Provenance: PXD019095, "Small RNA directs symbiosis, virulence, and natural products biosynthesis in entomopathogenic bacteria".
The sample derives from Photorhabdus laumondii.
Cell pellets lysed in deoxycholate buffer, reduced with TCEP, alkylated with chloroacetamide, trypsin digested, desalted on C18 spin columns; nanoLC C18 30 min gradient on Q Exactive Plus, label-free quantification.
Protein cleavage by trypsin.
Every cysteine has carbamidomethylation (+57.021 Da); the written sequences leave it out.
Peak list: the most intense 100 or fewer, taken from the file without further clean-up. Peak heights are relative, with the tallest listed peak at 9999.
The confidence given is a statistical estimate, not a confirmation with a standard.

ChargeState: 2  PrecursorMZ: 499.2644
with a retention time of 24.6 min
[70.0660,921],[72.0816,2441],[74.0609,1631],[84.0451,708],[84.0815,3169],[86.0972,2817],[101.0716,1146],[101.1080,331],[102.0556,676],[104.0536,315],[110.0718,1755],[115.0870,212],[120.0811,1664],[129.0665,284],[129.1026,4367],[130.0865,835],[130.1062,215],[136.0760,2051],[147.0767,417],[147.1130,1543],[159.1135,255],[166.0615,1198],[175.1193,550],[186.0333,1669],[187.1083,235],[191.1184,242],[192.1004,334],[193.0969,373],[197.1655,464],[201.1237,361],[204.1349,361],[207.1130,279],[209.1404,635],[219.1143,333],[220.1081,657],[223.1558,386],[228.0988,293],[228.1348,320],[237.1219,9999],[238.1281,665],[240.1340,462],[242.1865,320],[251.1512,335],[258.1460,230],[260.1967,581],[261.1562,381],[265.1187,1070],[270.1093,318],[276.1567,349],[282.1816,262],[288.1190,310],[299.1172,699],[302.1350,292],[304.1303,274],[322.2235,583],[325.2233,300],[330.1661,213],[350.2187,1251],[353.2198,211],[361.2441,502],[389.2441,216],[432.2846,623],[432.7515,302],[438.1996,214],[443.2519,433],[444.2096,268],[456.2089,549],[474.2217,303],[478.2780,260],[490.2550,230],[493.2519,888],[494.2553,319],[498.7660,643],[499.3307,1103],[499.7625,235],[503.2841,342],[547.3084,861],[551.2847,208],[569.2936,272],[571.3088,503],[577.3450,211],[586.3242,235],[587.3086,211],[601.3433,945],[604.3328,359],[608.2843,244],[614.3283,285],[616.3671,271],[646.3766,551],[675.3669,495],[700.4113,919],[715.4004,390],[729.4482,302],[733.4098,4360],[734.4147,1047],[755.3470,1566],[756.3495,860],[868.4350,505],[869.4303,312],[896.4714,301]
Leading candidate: TYSVDATLK
P(correct): 0.99
Theoretical neutral mass: 996.5128 Da; Mass error: +1.5 ppm; Matched intensity: 53%; Bond coverage: 8 of 8; Taxon: Photorhabdus laumondii; Stretches of unproven order: none
Fragment assignments:
147.11 → y1
260.20 → y2
361.24 → y3
432.28 → y4
547.31 → y5
646.38 → y6
733.41 → y7
896.47 → y8
265.12 → b2
129.10 → y1-18
130.09 → y1-17
242.19 → y2-18
715.40 → y7-18
74.06 → a1
237.12 → a2
490.26 → prec-18^2+
159.11 → int SV-28
187.11 → int SV
270.11 → int DAT-18
288.12 → int DAT
302.14 → int SVD
72.08 → immonium V
84.08 → immonium K-17
86.10 → immonium L/I
101.11 → immonium K
136.08 → immonium Y
130.11 → y1-18 M+1
238.13 → a2 M+1
734.41 → y7 M+1